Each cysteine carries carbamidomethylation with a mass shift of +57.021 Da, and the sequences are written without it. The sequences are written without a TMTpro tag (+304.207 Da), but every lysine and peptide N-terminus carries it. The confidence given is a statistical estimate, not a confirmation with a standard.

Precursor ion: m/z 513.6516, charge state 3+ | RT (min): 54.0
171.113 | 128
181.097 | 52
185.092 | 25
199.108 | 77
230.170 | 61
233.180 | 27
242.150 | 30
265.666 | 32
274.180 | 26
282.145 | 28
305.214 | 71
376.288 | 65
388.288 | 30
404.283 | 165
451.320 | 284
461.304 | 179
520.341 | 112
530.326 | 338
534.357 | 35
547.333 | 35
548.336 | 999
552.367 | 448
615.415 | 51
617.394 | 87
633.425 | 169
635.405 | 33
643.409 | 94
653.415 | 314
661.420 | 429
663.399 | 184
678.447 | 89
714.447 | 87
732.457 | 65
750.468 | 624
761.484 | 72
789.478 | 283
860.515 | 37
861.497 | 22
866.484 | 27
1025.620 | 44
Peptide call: VGSLQPTTK
Confidence: near certain, 99%
Modifications: only the fixed ones
Chemical formula: C56[13C]14H121N13[15N]4O20
Monoisotopic mass: 1537.9325 Da
Intensity explained: 86%
Bonds covered: 8 of 8
Observed mass: 1537.933 Da
Fragment annotation:
171.113 | 128 <internal-PT-CO>
181.097 | 52 <internal-PT-H2O>
185.092 | 25 <unassigned>
199.108 | 77 <internal-PT>
230.170 | 61 <unassigned>
233.180 | 27 <unassigned>
242.150 | 30 <internal-LQ>
265.666 | 32 <unassigned>
274.180 | 26 <unassigned>
282.145 | 28 <unassigned>
305.214 | 71 <cleaved tag>
376.288 | 65 <a1>
388.288 | 30 <unassigned>
404.283 | 165 <b1>
451.320 | 284 <y1>
461.304 | 179 <b2>
520.341 | 112 <a3>
530.326 | 338 <b3-H2O>
534.357 | 35 <y2-H2O>
547.333 | 35 <unassigned>
548.336 | 999 <b3>
552.367 | 448 <y2>
615.415 | 51 <unassigned>
617.394 | 87 <unassigned>
633.425 | 169 <a4>
635.405 | 33 <y3-H2O>
643.409 | 94 <b4-H2O>
653.415 | 314 <y3>
661.420 | 429 <b4>
663.399 | 184 <unassigned>
678.447 | 89 <unassigned>
714.447 | 87 <unassigned>
732.457 | 65 <y4-H2O>
750.468 | 624 <y4>
761.484 | 72 <a5>
789.478 | 283 <b5>
860.515 | 37 <y5-H2O>
861.497 | 22 <y5-NH3>
866.484 | 27 <unassigned>
1025.620 | 44 <unassigned>

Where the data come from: The sample is from Rattus norvegicus. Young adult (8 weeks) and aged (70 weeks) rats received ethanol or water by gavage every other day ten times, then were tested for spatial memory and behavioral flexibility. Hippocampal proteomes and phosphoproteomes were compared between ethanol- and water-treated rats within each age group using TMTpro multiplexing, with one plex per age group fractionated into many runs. Experimental condition: material: hippocampus; time: young adult (8 weeks old at start); tmt mix: ethanol gavage and water gavage rats; fraction: 12. For digestion, trypsin was used. Acquired on Q Exactive HF.